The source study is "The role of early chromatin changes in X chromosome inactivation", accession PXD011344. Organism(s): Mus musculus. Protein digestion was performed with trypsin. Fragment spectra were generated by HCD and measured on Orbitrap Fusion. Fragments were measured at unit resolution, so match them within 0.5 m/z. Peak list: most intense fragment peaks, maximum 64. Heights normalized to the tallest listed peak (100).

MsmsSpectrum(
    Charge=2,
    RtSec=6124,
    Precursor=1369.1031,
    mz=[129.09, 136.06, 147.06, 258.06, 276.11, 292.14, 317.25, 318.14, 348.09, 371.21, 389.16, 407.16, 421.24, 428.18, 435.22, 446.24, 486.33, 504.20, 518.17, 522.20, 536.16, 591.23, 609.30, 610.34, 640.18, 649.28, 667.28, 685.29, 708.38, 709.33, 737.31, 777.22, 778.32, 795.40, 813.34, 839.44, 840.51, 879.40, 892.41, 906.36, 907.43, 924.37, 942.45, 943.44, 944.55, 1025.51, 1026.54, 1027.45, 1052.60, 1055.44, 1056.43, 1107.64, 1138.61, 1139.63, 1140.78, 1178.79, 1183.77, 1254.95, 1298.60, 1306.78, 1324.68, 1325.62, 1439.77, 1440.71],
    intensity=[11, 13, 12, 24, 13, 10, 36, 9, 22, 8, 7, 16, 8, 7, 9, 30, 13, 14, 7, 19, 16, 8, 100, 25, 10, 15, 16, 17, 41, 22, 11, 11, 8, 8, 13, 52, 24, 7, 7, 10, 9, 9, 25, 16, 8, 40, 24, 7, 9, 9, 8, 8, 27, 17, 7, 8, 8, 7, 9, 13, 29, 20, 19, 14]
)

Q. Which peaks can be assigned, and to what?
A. 317.25 (y(3) +GLK), 446.24 (y(4) +E), 609.30 (y(5) +Y), 708.38 (y(6) +V), 839.44 (y(7) +M), 1025.51 (y(8) +W), 1138.61 (y(9) +L), 1324.68 (y(11) +GE), 1439.77 (y(12) +D), 276.11 (b(3) +SST), 407.16 (b(4) +M), 522.20 (b(5) +D), 685.29 (b(6) +Y), 813.34 (b(7) +Q), 942.45 (b(8) +E), 1055.44 (b(9) +L), 1298.60 (b(11) +NE), 129.09 (y(1)-H2O), 428.18 (y(4)-H2O), 591.23 (y(5)-H2O), 258.06 (b(3)-H2O), 389.16 (b(4)-H2O), 504.20 (b(5)-H2O), 667.28 (b(6)-H2O), 795.40 (b(7)-H2O), 924.37 (b(8)-H2O), 147.06 (a(2) or y(1)), 136.06 (Y immonium), 610.34 (y(5) isotope), 709.33 (y(6) isotope), 840.51 (y(7) isotope), 943.44 (b(8) isotope), 1026.54 (y(8) isotope), 1056.43 (b(9) isotope), 1139.63 (y(9) isotope), 1440.71 (y(12) isotope)

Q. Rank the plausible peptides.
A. SSTMDYQELNEDGELWMVYEGLK - confident

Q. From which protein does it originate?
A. Unconventional myosin-Va (Myo5a, D3Z4J3), residues 1321 to 1343.

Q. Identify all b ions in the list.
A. b3, b4, b5, b6, b7, b8, b9 and b11.